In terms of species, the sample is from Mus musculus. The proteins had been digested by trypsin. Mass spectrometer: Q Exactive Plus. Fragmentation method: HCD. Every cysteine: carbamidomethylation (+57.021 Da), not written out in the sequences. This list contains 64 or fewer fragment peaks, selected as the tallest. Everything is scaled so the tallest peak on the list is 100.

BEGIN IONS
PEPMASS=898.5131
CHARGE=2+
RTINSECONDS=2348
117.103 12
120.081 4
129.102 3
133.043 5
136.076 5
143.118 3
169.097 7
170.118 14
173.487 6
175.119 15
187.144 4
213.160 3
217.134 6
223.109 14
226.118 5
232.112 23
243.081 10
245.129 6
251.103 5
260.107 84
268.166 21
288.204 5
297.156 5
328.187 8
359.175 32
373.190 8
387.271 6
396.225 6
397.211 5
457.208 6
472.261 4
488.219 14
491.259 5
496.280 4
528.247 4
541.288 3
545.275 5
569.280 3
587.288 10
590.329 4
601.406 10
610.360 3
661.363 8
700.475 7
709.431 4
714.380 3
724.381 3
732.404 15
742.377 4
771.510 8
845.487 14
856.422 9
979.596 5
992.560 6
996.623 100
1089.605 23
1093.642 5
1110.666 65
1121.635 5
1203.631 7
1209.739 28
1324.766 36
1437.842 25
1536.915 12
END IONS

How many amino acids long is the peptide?
Length: 15 residues.

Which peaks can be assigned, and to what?
175.12 -> y1; 288.20 -> y2; 387.27 -> y3; 601.41 -> y4; 700.48 -> y5; 771.51 -> y6; 996.62 -> y8; 1110.67 -> y9; 1209.74 -> y10; 1324.77 -> y11; 1437.84 -> y12; 1536.92 -> y13; 260.11 -> b2; 359.18 -> b3; 472.26 -> b4; 587.29 -> b5; 979.60 -> y8-NH3; 1093.64 -> y9-NH3; 569.28 -> b5-H2O; 232.11 -> a2; 213.16 -> internal VL; 226.12 -> internal PQ; 297.16 -> internal PQA; 328.19 -> internal VLD; 373.19 -> internal CVL; 396.23 -> internal PQAV; 488.22 -> internal CVLD; 610.36 -> internal PQAVK(+86.04); 709.43 -> internal PQAVK(+86.04)V; 133.04 -> imm C(cam)

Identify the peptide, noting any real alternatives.
VCVLDVNPQAVK(+86.04)VLR
Conf.: 90%